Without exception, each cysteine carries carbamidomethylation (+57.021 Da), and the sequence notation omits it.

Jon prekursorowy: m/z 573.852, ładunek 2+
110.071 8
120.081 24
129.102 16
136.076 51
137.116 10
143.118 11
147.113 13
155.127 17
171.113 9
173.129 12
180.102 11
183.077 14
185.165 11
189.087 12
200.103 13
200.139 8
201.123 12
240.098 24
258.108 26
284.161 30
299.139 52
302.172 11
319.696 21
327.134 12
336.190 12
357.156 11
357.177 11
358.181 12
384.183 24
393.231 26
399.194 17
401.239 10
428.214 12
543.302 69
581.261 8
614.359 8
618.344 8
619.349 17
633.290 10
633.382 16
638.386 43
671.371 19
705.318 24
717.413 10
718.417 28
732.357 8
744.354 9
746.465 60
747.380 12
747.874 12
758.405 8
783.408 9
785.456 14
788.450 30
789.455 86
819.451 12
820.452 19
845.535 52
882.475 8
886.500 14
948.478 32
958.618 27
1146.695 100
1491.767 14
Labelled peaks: y1 = 155.127, y5 = 633.382, y6 = 746.465, y7 = 845.535, y8 = 958.618, b2 = 189.087, b3 = 302.172, b4 = 401.239, y1-H2O = 137.116, b3-H2O = 284.161, parent = 1146.695, imm H = 110.071
Peptide matches:
1. STLVLHDLLK[Label:13C(6)15N(2)] (confidence 0.99)
Calculated mass: 1145.6900 Da
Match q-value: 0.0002
Observed mass: 1145.689 Da
Order not shown by the fragments: S1-T2, H6-L9

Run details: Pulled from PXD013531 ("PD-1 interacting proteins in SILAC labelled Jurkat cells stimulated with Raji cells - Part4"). Source species: Homo sapiens. Experimental condition: strain: Jurkat T cells with heavy-labelled Raji B cells; material: PD-1-OST affinity-purified complexes from cell lysate; extract: Strep-Tactin affinity purification. Cleavage enzyme: trypsin. Data were collected on Orbitrap Fusion Lumos. Charge deconvolution was applied to those fragments whose charge was readable.